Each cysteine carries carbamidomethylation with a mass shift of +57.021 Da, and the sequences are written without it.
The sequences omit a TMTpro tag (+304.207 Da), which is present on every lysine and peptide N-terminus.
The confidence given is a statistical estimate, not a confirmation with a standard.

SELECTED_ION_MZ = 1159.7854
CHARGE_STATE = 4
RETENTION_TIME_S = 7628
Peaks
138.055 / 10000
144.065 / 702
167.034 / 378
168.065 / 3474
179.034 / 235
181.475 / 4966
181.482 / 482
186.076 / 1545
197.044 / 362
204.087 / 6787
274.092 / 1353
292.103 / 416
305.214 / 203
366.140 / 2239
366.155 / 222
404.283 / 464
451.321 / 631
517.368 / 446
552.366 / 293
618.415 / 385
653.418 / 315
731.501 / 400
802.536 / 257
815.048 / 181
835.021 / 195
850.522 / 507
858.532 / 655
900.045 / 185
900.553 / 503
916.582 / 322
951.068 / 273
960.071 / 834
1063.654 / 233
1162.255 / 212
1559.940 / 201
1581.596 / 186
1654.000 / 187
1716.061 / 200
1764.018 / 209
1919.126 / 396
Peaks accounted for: 451.321 -> y1; 552.366 -> y2; 653.418 -> y3; 404.283 -> b1; 517.368 -> b2; 618.415 -> b3; 731.501 -> b4; 802.536 -> b5; 916.582 -> b6; 1063.654 -> b7; 138.055 -> oxonium HexNAc fragment; 144.065 -> oxonium HexNAc fragment; 168.065 -> oxonium HexNAc-2H2O; 186.076 -> oxonium HexNAc-H2O; 204.087 -> oxonium HexNAc; 274.092 -> oxonium NeuAc-H2O; 292.103 -> oxonium NeuAc; 366.140 -> oxonium HexHexNAc; 858.532 -> Y0^2; 960.071 -> Y1^2; 1716.061 -> Y0; 1919.126 -> Y1; 305.214 -> cleaved tag
Potential peptides:
1. VLTLANFTTK with an N-glycan of about 2920 Da, composition not settled (0.90)
Observed mass: 4635.112 Da

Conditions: Species in the dataset: Homo sapiens and Mus musculus. Recorded for this sample: run type: fraction series; material: hippocampus; tmt channels: wild type and Crbn knockout mice (4 each); fraction: 4. Protein digestion was performed with trypsin. Data were collected with HCD fragmentation on Orbitrap Eclipse.